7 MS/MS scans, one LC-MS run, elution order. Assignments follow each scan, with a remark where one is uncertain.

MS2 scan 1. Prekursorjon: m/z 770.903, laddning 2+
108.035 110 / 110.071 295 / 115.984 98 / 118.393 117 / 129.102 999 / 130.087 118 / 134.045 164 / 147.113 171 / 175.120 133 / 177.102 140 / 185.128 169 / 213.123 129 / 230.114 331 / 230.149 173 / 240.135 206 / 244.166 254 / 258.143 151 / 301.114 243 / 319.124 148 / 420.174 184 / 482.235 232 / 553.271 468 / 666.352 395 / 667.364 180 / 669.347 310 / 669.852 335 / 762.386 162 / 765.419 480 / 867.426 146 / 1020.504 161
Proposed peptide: (+57.02)-VTSHAIVKEVTQGD (confidence 0.75); alternatively none of these (confidence 0.25)
Peaks accounted for: {"110.07": "H immonium", "129.10": "a1", "134.05": "y1", "185.13": "AI internal", "230.11": "TQ internal", "230.15": "a2", "240.14": "b2-H2O", "258.14": "b2", "301.11": "y3-H2O", "319.12": "y3", "420.17": "y4", "482.24": "b4", "553.27": "b5", "666.35": "b6", "667.36": "b12-NH3++", "762.39": "precursor-NH3++", "765.42": "b7"}

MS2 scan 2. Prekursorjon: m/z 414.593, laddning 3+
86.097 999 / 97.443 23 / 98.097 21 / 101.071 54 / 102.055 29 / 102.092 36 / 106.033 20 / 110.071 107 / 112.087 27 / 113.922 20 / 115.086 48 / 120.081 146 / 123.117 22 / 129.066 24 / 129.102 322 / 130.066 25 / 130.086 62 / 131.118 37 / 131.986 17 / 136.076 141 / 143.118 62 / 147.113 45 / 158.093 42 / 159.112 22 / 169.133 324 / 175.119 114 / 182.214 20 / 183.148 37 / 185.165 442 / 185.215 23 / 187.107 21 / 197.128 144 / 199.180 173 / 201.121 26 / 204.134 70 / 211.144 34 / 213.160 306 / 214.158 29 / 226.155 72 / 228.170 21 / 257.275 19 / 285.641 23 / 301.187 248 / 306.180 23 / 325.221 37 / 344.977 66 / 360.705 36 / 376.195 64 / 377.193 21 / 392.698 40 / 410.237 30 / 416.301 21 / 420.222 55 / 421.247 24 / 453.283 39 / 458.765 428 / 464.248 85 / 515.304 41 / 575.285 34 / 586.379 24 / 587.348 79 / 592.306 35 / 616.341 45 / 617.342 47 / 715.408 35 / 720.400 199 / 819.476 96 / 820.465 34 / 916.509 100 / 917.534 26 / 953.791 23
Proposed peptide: none found

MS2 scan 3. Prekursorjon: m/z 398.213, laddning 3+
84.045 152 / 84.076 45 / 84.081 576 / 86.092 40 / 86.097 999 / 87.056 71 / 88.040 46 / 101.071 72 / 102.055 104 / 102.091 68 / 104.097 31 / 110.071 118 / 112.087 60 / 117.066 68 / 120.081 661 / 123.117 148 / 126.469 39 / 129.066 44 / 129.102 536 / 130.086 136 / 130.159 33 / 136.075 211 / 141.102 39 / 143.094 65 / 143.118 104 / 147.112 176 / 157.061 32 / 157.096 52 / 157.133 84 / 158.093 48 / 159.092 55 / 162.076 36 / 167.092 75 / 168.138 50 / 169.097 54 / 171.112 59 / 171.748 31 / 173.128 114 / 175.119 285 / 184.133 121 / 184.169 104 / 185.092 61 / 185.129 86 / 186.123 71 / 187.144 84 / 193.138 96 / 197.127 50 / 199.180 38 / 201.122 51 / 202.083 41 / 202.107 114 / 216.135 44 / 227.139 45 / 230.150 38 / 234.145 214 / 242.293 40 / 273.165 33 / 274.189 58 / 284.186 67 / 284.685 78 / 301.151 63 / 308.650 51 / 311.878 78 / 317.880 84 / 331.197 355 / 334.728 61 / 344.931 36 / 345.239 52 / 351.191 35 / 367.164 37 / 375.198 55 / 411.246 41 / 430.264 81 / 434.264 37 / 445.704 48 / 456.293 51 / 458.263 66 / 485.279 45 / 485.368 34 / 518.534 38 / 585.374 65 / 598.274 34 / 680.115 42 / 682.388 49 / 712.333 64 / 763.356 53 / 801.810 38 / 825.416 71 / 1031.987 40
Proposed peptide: (+57.02)-KDIDSFVPSK (confidence 0.60); alternatively K(+57.02)DIDSFVPSK (confidence 0.15); alternatively none of these (confidence 0.25)
Localization is not certain.
Peaks accounted for for the first candidate: {"84.08": "K-NH3 immonium", "86.10": "L/I immonium", "88.04": "D immonium", "120.08": "F immonium", "129.10": "y1-H2O", "130.09": "y1-NH3", "147.11": "y1", "157.10": "y3-H2O++", "186.12": "b1", "216.14": "y2-H2O", "234.15": "y2", "301.15": "b2", "308.65": "b5++", "331.20": "y3", "430.26": "y4", "763.36": "b6"}

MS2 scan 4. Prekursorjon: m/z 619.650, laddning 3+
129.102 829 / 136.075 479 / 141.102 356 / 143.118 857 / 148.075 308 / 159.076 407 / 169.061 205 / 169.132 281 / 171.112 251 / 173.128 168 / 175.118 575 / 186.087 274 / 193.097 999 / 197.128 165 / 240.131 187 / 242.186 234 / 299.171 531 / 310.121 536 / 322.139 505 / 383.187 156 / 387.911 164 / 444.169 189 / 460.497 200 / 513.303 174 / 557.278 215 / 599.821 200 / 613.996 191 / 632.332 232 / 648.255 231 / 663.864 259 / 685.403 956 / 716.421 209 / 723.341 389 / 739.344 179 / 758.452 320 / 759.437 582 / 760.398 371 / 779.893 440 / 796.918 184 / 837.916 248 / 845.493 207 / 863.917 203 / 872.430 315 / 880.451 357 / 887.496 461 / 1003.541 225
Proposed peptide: IGQLEEQLE(+57.02)QEAKER (confidence 0.25); alternatively IGQLE(+57.02)EQLEQEAKER (confidence 0.25); alternatively IGQLEE(+57.02)QLEQEAKER (confidence 0.25); alternatively none of these (confidence 0.25)
Localization is not certain.
Peaks accounted for for the first candidate: {"143.12": "a2", "171.11": "b2", "175.12": "y1", "299.17": "b3", "444.17": "E(+57.02)QE internal", "632.33": "y5", "723.34": "y11++", "760.40": "y6", "779.89": "y12++", "863.92": "y14-NH3++", "872.43": "y14++"}

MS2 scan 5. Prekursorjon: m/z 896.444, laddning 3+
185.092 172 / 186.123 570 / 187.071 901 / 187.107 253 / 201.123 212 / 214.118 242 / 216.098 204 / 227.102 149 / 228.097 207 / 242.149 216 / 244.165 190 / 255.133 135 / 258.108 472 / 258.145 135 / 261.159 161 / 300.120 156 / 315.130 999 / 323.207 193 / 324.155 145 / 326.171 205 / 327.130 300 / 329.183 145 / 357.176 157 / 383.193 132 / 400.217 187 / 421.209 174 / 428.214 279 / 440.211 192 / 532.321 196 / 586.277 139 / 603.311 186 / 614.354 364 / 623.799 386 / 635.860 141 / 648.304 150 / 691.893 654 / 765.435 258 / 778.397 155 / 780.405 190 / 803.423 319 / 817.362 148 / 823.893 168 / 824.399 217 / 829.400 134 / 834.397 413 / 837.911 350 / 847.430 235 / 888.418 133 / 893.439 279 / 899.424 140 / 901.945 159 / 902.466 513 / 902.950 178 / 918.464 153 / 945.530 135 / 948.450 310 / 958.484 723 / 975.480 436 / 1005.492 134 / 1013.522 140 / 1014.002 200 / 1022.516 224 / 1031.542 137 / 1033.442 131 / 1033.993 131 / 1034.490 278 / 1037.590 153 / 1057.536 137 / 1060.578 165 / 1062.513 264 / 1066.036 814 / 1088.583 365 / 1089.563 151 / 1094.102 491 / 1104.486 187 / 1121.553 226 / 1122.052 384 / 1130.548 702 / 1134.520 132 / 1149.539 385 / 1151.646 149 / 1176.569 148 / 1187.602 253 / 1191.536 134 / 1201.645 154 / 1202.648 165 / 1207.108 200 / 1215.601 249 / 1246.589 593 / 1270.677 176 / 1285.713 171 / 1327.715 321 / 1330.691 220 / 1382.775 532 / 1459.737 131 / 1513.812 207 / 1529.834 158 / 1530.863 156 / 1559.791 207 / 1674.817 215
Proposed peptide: unknown

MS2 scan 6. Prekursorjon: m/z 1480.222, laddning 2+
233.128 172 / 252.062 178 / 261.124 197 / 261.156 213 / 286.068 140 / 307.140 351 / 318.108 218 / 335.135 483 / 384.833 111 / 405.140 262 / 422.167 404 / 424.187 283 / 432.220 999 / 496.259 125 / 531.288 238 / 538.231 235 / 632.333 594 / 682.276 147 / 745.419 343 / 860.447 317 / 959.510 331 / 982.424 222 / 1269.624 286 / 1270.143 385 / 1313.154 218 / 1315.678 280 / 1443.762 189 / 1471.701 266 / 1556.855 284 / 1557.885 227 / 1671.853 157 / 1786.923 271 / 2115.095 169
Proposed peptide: (+57.02)-NYSPYYNTIDDLKDQIVDLTVGNNK (confidence 0.70); alternatively none of these (confidence 0.30)
Peaks accounted for: {"233.13": "PY-CO internal", "261.12": "PY internal", "261.16": "y2", "307.14": "a2", "318.11": "b2-NH3", "335.14": "b2", "405.14": "b3-NH3", "422.17": "b3", "424.19": "PYY internal", "432.22": "y4", "531.29": "y5", "538.23": "PYYN internal", "632.33": "y6", "682.28": "b5", "745.42": "y7", "860.45": "y8", "959.51": "y9", "1269.62": "y22++", "1313.15": "y23++", "1315.68": "y12", "1443.76": "y13", "1471.70": "precursor-NH3++", "1556.86": "y14", "1786.92": "y16", "2115.10": "y19"}

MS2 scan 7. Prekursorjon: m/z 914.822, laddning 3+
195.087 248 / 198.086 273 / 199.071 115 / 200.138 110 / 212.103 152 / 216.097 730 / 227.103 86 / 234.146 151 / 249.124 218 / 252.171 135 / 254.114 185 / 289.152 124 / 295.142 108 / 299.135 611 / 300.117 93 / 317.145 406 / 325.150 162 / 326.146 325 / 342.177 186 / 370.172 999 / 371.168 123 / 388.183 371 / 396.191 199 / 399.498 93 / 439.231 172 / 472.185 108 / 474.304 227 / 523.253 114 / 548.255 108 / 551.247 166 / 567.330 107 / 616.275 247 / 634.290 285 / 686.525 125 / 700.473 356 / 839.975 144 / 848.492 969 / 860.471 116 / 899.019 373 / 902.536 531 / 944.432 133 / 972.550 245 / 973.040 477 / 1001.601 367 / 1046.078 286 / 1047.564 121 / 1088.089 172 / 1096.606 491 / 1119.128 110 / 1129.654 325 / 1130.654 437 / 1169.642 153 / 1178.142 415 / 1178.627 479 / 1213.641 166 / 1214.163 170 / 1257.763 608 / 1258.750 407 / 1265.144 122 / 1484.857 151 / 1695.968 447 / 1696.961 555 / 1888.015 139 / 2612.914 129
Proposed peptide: (+57.02)-TGTAYTFFTPNNIKQVSDLISVLR (confidence 0.75); alternatively none of these (confidence 0.25)
Peaks accounted for: {"198.09": "b2-H2O", "212.10": "PN internal", "216.10": "b2", "249.12": "TF internal", "289.15": "a3", "299.14": "b3-H2O", "317.15": "b3", "326.15": "PNN internal", "342.18": "NNI internal", "370.17": "b4-H2O", "388.18": "b4", "396.19": "TFF internal", "439.23": "PNNI internal", "474.30": "y4", "523.25": "a5", "551.25": "b5", "634.29": "b6-H2O", "700.47": "y6", "839.98": "y15-NH3++", "848.49": "y15++", "899.02": "y16++", "902.54": "y8", "972.55": "y17++", "1001.60": "y9", "1046.08": "y18++", "1088.09": "y19-NH3++", "1096.61": "y19++", "1129.65": "y10", "1130.65": "y10 iso1", "1169.64": "y20-NH3++", "1178.14": "y20++", "1213.64": "y21++", "1257.76": "y11", "1484.86": "y13", "1695.97": "y15", "1696.96": "y15 iso1"}

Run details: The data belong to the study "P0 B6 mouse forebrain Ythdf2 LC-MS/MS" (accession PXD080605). The sample under study is from Mus musculus. Recorded for this sample: strain: C57BL/6; material: forebrain; time: postnatal day 0; genotype: wild type; treatment: Ythdf2 antibody pull-down; extract: co-immunoprecipitation, in-gel digest. Proteins were proteolysed with trypsin. Setup: Q Exactive Plus, HCD.